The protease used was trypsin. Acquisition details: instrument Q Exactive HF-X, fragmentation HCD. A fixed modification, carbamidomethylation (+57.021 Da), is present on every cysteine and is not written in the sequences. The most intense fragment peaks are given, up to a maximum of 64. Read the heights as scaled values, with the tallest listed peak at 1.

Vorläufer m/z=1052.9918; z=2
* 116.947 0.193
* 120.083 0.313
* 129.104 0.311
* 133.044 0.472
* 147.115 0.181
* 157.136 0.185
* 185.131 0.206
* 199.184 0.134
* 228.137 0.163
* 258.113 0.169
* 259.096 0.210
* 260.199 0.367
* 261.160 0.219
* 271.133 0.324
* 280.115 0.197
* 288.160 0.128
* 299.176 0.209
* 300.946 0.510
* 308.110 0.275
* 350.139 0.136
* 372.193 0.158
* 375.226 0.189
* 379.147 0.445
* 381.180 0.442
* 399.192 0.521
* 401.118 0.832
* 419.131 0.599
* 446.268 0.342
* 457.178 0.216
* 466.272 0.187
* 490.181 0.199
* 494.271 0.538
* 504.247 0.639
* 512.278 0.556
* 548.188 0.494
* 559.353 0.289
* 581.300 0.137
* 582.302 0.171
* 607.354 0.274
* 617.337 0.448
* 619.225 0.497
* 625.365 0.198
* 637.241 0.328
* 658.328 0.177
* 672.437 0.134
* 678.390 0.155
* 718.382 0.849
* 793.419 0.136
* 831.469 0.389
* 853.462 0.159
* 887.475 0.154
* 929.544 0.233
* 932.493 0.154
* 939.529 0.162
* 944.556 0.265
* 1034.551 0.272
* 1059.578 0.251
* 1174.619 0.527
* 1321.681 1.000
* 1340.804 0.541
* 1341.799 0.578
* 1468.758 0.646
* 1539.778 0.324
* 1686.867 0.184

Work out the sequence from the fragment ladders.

For precursor m/z 1052.9918 and charge 2+: neutral mass 2103.969 Da.

Starting from water plus a proton (19.018), the y series reads from the C-terminus:
y1 147.115: +128.097 = K
y2 261.160: +114.045 = N
y4 504.247: +243.087 = a gap that could be D + Q, or E + N, or G + W
y5 617.337: +113.090 = L/I
y6 718.382: +101.045 = T
y7 831.469: +113.087 = L/I
y8 944.556: +113.087 = L/I
y9 1059.578: +115.022 = D
y10 1174.619: +115.041 = D
y11 1321.681: +147.062 = F
y12 1468.758: +147.077 = F
y13 1539.778: +71.020 = A
From the end of the y ladder to the whole peptide (MH+): 565.20 = an unread stretch

Take a proton (1.007) as the start and read the b series from the N-terminus:
b2 259.096: +258.089 = a gap consistent with E + E
b3 419.131: +160.035 = C(+57.02)
b5 637.241: +218.110 = a gap that could be A + F

Joining the ladders at b 419.131 and y 1539.778: 147.07 = F

Combined: [258.089 Da]CFAFFDDLLTL[243.087 Da]NK. These steps give only the mass of each gap. Mass does not tell L from I, so L stands for either.

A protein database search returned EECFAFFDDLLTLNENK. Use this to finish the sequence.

The gap of 258.089 is EE, calculated 258.085.
The gap of 243.087 is NE, calculated 243.086.
The peptide's calculated mass is 2103.946 Da.

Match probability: 99%
Peak assignments: 120.083 = Imm-F | 129.104 = y1-H2O+ | 133.044 = Imm-C(cam) | 147.115 = y1+ | 228.137 = internal LN | 259.096 = b2+ | 261.160 = y2+ | 280.115 = internal CF-CO | 308.110 = internal CF | 372.193 = y3-H2O+ | 379.147 = internal CFA | 401.118 = b3-H2O+ | 419.131 = b3+ | 504.247 = y4+ | 548.188 = b4-H2O+ | 617.337 = y5+ | 619.225 = b5-H2O+ | 637.241 = b5+ | 718.382 = y6+ | 831.469 = y7+ | 944.556 = y8+ | 1059.578 = y9+ | 1174.619 = y10+ | 1321.681 = y11+ | 1468.758 = y12+ | 1539.778 = y13+ | 1686.867 = y14+